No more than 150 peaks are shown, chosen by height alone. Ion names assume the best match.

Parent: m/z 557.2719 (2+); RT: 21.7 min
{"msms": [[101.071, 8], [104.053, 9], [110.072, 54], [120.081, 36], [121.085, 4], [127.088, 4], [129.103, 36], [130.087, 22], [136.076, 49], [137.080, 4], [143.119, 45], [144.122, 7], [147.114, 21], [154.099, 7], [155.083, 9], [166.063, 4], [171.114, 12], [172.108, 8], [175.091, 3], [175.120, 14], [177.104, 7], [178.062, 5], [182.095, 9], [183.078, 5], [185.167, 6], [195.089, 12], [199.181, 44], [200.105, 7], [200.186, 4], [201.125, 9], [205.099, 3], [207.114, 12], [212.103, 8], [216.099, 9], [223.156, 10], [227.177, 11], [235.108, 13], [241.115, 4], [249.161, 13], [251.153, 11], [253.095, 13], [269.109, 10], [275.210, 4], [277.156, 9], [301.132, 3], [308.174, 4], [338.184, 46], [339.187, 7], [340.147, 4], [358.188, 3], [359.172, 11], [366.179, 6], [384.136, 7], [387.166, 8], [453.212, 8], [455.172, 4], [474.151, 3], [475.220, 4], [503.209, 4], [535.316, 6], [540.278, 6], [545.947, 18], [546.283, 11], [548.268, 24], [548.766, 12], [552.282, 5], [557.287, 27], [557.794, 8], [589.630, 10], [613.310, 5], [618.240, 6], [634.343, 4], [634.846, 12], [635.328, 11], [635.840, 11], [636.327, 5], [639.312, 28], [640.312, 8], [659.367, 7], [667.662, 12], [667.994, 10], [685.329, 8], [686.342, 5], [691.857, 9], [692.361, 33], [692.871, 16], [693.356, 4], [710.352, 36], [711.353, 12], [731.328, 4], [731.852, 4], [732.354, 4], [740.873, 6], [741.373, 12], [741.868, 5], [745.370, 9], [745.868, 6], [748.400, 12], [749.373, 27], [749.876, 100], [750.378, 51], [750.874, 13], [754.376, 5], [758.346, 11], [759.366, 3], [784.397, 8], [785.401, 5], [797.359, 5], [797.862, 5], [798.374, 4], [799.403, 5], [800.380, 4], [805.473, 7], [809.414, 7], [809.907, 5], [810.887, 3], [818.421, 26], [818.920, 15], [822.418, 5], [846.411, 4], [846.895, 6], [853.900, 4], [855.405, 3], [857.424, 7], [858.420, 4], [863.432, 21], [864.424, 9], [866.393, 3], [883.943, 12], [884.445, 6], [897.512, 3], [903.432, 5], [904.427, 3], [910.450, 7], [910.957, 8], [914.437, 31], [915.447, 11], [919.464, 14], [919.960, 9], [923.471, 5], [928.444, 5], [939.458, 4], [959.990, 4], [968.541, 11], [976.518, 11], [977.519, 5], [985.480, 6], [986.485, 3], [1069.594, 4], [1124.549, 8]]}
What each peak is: 175.120 -> y1 +R; 338.184 -> y2 +Y; 453.212 -> y3 +D; 552.282 -> y4 +V; 639.312 -> y5 +S; 710.352 -> y6 +A; 857.424 -> y7 +F; 914.437 -> y8 +G; 985.480 -> y9 +A; 200.105 -> b2 +QA; 182.095 -> b2-H2O; 183.078 -> b2-NH3; 387.166 -> b4-NH3; 758.346 -> b8-H2O; 101.071 -> a1; 172.108 -> a2; 548.268 -> precursor-H2O^2; 120.081 -> immonium F; 136.076 -> immonium Y; 121.085 -> immonium F isotope; 137.080 -> immonium Y isotope; 339.187 -> y2 isotope; 548.766 -> precursor-H2O^2 isotope; 640.312 -> y5 isotope; 711.353 -> y6 isotope; 858.420 -> y7 isotope; 915.447 -> y8 isotope; 986.485 -> y9 isotope
Match: QAGFASVDYR
Estimated confidence: 99%
Formula: C49H72N14O16
Monoisotopic mass: 1112.5251 Da
Precursor mass error: +3.7 ppm
Matched intensity: 24%
Cleavages seen: 9 of 9
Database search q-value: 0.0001
Protein: Demethylmenaquinone methyltransferase (menG, A0A4P6HJ48)
Residues: 214-223

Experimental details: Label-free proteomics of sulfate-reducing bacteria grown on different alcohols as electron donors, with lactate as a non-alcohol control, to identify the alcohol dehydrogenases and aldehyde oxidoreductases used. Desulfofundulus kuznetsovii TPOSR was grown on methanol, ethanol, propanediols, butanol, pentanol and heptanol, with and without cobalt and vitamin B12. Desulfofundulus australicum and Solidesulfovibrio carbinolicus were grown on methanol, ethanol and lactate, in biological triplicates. Conditions of this sample: material: cells; genotype: wild type; treatment: electron donor: methanol; dose: 20 mM; medium: sulfate basal medium with cobalt and vitamin B12; time: mid-exponential phase. Proteolysis was carried out with trypsin. Mass spectrometer: Orbitrap Exploris 480. Fragmentation method: HCD.